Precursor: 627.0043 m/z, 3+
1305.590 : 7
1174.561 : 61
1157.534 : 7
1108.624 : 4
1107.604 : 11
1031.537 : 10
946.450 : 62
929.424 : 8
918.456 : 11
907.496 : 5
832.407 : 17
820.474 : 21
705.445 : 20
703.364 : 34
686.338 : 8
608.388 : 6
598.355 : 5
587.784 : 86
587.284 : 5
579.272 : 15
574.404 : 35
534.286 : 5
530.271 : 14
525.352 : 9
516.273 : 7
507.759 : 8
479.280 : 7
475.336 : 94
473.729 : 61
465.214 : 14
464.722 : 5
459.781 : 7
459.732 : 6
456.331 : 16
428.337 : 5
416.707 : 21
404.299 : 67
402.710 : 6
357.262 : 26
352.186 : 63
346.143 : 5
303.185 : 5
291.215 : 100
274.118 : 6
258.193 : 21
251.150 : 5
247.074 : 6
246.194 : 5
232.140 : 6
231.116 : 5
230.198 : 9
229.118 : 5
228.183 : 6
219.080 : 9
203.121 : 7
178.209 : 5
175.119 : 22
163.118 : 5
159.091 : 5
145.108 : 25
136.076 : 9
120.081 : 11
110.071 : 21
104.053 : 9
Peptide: (+144.10)-RWTDENIDMVALK(+144.10)
Reliability: 99%
Other possibilities: nothing close
Mods: an iTRAQ 4-plex tag on the N-terminus and an iTRAQ 4-plex tag on K13
Elemental formula: C77[13C]6H135N21[15N]2O24S
Monoisotopic mass: 1877.9913 Da
Precursor mass error: -0.1 ppm
Protein: Cytoplasmic dynein 1 heavy chain 1 (Dync1h1, Q9JHU4)
Location: 2842-2854
Precursor neutral mass: 1877.991 Da
Peak assignments: 291.215 -> y1 | 475.336 -> y3 | 587.784 -> b8^2 | 404.299 -> y2 | 352.186 -> b4^2 | 946.450 -> b6 | 473.729 -> b6^2 | 1174.561 -> b8 | 574.404 -> y4 | 703.364 -> b4 | 145.108 -> tag ion | 416.707 -> b5^2 | 820.474 -> y6 | 705.445 -> y5 | 832.407 -> b5 | 579.272 -> b8-17^2 | 530.271 -> b7^2 | 465.214 -> b6-17^2 | 918.456 -> a6 | 104.053 -> Imm-M | 219.080 -> internal-DM-28 | 929.424 -> b6-17 | 686.338 -> b4-17 | 1157.534 -> b8-17 | 1305.590 -> b9 | 203.121 -> internal-MV-28 | 247.074 -> internal-DM | 464.722 -> b6-18^2 | 159.091 -> Imm-W | 346.143 -> internal-DMV | 229.118 -> internal-ID | 231.116 -> internal-MV

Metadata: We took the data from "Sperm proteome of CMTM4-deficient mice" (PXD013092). The sample comes from Mus musculus. Recorded for this sample: material: sperm; itraq mix: Cmtm4 knockout and wild type. The proteins underwent trypsin digestion. Mass spectrometer used: Q Exactive.